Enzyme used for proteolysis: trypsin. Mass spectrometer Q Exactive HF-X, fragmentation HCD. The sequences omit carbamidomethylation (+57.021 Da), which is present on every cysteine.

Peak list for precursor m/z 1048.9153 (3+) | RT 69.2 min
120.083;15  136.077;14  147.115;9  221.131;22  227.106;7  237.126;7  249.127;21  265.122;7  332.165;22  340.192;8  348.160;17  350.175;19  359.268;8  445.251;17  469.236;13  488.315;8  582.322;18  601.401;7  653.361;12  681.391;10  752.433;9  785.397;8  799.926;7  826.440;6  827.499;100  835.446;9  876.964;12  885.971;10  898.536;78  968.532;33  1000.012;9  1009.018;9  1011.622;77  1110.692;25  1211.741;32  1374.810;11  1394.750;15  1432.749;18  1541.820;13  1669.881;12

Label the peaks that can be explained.
| m/z | ion |
|---|---|
| 147.115 | y1 |
| 359.268 | y3 |
| 488.315 | y4 |
| 601.401 | y5 |
| 827.499 | y7 |
| 898.536 | y8 |
| 1011.622 | y9 |
| 1110.692 | y10 |
| 1211.741 | y11 |
| 1374.810 | y12 |
| 249.127 | b2 |
| 350.175 | b3 |
| 968.532 | b8 |
| 1394.750 | b12 |
| 1541.820 | b13 |
| 799.926 | b14 2+ |
| 1669.881 | b15 |
| 835.446 | b15 2+ |
| 885.971 | b16 2+ |
| 332.165 | b3-H2O |
| 445.251 | b4-H2O |
| 826.440 | b15-H2O 2+ |
| 876.964 | b16-H2O 2+ |
| 1009.018 | b18-H2O 2+ |
| 221.131 | a2 |
| 227.106 | int PE |
| 237.126 | int TY-CO |
| 265.122 | int TY |
| 340.192 | int PEL |
| 469.236 | int PELE |
| 582.322 | int PELEL |
| 681.391 | int PELELV |
| 120.083 | immonium F |
| 136.077 | immonium Y |

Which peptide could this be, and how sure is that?
TFTIFTTRPDTLFGATYTVLAPELELVK (confidence 99%)

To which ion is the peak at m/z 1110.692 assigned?
That peak, m/z 1110.692, is y10: the last 10 residues (VLAPELELVK), charge 1+.

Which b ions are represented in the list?
b2, b3, b8, b12, b13, b14, b15 and b16.